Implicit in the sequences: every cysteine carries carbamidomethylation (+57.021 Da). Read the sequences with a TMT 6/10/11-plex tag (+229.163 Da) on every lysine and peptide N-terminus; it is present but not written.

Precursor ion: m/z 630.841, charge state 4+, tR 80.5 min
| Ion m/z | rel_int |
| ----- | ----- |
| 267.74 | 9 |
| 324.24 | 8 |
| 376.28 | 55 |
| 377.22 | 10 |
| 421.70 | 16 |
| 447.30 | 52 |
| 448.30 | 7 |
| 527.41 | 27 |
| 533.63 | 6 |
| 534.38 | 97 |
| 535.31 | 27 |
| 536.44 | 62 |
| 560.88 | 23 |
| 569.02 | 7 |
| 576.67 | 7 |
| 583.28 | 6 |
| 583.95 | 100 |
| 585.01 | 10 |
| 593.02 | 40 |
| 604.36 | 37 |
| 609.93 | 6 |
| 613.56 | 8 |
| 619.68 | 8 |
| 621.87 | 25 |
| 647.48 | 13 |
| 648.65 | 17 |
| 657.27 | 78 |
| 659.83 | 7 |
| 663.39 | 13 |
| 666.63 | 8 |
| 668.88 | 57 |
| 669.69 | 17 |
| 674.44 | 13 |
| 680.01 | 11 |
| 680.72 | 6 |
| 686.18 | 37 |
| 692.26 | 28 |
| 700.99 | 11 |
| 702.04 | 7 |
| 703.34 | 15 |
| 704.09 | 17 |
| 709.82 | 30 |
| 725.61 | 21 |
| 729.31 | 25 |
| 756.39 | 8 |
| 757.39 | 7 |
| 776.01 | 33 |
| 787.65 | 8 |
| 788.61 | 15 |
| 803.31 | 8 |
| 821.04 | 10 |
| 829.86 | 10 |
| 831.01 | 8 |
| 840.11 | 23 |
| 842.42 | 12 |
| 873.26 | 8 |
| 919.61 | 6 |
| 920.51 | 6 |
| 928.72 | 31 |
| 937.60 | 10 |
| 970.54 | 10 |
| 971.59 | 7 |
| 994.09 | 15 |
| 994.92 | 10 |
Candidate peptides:
1. LEQEIQTLESEESQISAK | near certain, 99%
Mods: only the fixed ones | Formula: C102[13C]8H184N24[15N]2O40 | Calculated monoisotopic mass: 2519.3372 Da | Share of listed intensity explained: 57% | Source protein: PALM2-AKAP2 fusion protein (PALM2AKAP2, Q9Y2D5) | Protein positions: 87-104 | Organism: Homo sapiens | Order not shown by the fragments: L1-E4, S13-Q14
Explained peaks: 267.74 [y3^2], 324.24 [y4^2], 376.28 [y1], 377.22 [y1 M+1], 447.30 [y2], 448.30 [y2 M+1], 534.38 [y3], 535.31 [y3 M+1], 560.88 [y8^2], 583.28 [b3-17], 593.02 [b8^2], 604.36 [y9^2], 647.48 [y4], 657.27 [b9^2], 659.83 [y10-18^2], 668.88 [y10^2], 700.99 [b10^2], 725.61 [y11^2], 729.31 [b4], 756.39 [b11-18^2], 776.01 [y12^2], 821.04 [b12-18^2], 829.86 [b12^2], 840.11 [y13^2], 842.42 [b5], 928.72 [b14-18^2], 937.60 [b14^2], 970.54 [b6], 971.59 [b6 M+1], 994.09 [b15^2]

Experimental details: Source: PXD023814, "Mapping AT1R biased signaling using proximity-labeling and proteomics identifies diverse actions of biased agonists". Sample from Homo sapiens. Experimental condition: material: cells (streptavidin-enriched proximity-labeled proteins); genotype: doxycycline-inducible AT1R-APEX overexpression; extract: biotin-streptavidin enrichment; method: TMT multiplexed labeling, Orbitrap. Cleavage enzyme: trypsin. Fragmentation mode: CID. Low-resolution MS/MS; allow 0.5 m/z on fragment masses.